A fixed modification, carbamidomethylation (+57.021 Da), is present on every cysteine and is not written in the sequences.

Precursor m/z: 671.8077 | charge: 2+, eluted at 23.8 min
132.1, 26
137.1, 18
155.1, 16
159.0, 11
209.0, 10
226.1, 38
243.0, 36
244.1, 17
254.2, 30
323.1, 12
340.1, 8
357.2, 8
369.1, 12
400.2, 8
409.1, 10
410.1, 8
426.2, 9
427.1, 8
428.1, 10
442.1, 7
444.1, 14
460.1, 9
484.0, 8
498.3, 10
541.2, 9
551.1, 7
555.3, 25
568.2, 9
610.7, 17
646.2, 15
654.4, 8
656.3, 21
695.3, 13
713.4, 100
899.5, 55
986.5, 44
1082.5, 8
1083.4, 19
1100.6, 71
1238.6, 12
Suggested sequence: NQNSWGTGEDVK(+8.01)
How sure: very high, 99%
Also possible: none close
Modifications: a heavy SILAC label on K12
Formula: C49[13C]6H83N15[15N]2O22
Matched intensity: 74%
Cleavages seen: 10 of 11
Assigned peaks:
- y1, 155.1
- y2, 254.2
- y3, 369.1
- y4, 498.3
- y5, 555.3
- y6, 656.3
- y7, 713.4
- y8, 899.5
- y9, 986.5
- y10, 1100.6
- y10^2+, 551.1
- b2, 243.0
- b3, 357.2
- b4, 444.1
- y1-H2O, 137.1
- y7-H2O, 695.3
- y10-H2O, 1082.5
- y10-NH3, 1083.4
- b2-NH3, 226.1
- b3-NH3, 340.1
- b4-H2O, 426.2
- immonium W, 159.0

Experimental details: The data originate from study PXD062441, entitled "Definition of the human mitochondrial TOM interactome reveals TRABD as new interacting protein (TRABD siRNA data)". The origin of the sample is Homo sapiens. The sample: strain: HEK293 Flp-In T-REx; material: whole cell lysate; medium: SILAC DMEM high glucose with 10% dialyzed FBS; time: 72 h after siRNA transfection; silac mix: TRABD siRNA versus non-targeting siRNA. The sample was digested using trypsin. Recorded with HCD fragmentation (instrument: Orbitrap Ascend). The fragment scans are low resolution (about ±0.5 m/z).